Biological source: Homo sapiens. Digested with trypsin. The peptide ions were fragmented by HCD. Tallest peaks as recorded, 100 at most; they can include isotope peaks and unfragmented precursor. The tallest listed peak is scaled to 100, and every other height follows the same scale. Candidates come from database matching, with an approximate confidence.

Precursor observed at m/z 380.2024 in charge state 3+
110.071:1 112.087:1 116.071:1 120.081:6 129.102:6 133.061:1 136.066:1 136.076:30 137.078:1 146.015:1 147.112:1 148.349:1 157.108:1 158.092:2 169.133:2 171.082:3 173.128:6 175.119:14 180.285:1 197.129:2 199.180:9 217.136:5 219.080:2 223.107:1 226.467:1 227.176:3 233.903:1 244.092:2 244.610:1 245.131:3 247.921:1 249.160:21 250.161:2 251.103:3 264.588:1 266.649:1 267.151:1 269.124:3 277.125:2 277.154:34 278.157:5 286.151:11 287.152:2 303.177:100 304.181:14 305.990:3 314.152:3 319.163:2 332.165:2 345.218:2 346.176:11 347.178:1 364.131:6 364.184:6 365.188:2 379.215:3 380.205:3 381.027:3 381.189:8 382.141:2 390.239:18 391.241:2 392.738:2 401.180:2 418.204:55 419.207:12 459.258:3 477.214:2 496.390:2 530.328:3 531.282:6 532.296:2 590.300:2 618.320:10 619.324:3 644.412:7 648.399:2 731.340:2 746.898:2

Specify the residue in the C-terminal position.
Arginine [R].

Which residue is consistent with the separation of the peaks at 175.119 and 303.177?
The interval measures 128.058 and matches glutamine (Q), residue mass 128.059.

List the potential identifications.
YLLMSIDQR
Confidence: 99%

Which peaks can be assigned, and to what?
immonium R-17 (112.087); immonium Y (136.076); immonium Y iso1 (137.078); y1-18 (157.108); y1-17 (158.092); y1 (175.119); internal LL-28 (199.180); internal LM-28 (217.136); internal MS (219.080); internal LL (227.176); internal DQ (244.092); internal LM (245.131); a2 (249.160); a2 iso1 (250.161); b2 (277.154); b2 iso1 (278.157); y2-17 (286.151); y2-17 iso1 (287.152); y2 (303.177); y2 iso1 (304.181); internal LMS-18 (314.152); internal LMS (332.165); precursor^3 (380.205); b3 (390.239); b3 iso1 (391.241); y3-17 (401.180); y3 (418.204); y3 iso1 (419.207); b5-18 (590.300); y5 (618.320); y5 iso1 (619.324)